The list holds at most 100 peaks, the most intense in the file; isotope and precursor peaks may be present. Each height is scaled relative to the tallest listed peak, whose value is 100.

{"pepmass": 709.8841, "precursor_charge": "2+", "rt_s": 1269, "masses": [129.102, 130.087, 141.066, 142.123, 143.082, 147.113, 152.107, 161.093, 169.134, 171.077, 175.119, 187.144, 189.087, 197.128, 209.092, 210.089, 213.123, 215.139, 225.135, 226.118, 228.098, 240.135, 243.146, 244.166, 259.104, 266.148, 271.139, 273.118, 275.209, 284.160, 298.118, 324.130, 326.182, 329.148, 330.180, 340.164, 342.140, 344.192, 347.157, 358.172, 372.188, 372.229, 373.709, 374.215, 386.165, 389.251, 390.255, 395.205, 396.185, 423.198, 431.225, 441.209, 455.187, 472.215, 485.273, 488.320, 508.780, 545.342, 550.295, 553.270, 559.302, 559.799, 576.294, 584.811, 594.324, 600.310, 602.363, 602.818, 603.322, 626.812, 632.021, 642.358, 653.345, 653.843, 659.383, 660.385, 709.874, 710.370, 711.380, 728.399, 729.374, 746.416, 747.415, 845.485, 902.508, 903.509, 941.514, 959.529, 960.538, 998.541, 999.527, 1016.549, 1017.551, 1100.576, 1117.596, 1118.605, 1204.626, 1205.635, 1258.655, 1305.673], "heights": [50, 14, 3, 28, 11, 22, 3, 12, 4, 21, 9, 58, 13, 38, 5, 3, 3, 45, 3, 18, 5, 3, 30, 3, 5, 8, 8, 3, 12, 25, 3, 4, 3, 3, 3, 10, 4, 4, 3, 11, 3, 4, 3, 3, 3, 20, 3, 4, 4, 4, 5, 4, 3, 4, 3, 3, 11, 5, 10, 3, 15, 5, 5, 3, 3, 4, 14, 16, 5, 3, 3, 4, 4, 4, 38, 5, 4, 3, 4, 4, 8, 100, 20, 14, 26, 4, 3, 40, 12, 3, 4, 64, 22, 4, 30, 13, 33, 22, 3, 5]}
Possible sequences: {"ITSTGGGVSGGGVNKK": "99%"}
Mods: none
Elemental formula: C58H103N19O22
Mass error: +0.8 ppm
Backbone bonds with an ion: 15 of 15
Protein: YD repeat protein (TDE_1558, Q73MF0)
Organism: Treponema denticola
Precursor neutral mass: 1417.754 Da
Fragment assignments: y1 at 147.11; y2 at 275.21; y3 at 389.25; y4 at 488.32; y5 at 545.34; y6 at 602.36; y7 at 659.38; y8 at 746.42; y8^2 at 373.71; y9 at 845.49; y10 at 902.51; y11 at 959.53; y12 at 1016.55; y12^2 at 508.78; y13 at 1117.60; y13^2 at 559.30; y14 at 1204.63; y14^2 at 602.82; y15 at 1305.67; y15^2 at 653.35; b2 at 215.14; y1-18 at 129.10; y1-17 at 130.09; y3-17 at 372.23; y7-17 at 642.36; y8-18 at 728.40; y11-18 at 941.51; y12-18 at 998.54; y12-17 at 999.53; y13-17 at 1100.58; y13-18^2 at 550.30; b2-18 at 197.13; b3-18 at 284.16; a2 at 187.14; int(TS-28) at 161.09; int(TS-18) at 171.08; int(TS) at 189.09; int(NK) at 243.15; int(SGGG) at 259.10; int(GVN) at 271.14; int(TGGG) at 273.12; int(TSTG) at 347.16; y3+i at 390.26; y13^2+i at 559.80; y14^2+i at 603.32; y15^2+i at 653.84; y7+i at 660.39; y8+i at 747.42; y10+i at 903.51; y11+i at 960.54; y12+i at 1017.55; y13+i at 1118.61; y14+i at 1205.64

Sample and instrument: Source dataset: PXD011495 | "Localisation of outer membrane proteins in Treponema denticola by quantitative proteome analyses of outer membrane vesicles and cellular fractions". Derived from Treponema denticola ATCC 35405. The sample: strain: ATCC 35405. Digestion enzyme: trypsin. The instrument in this experiment was Q Exactive.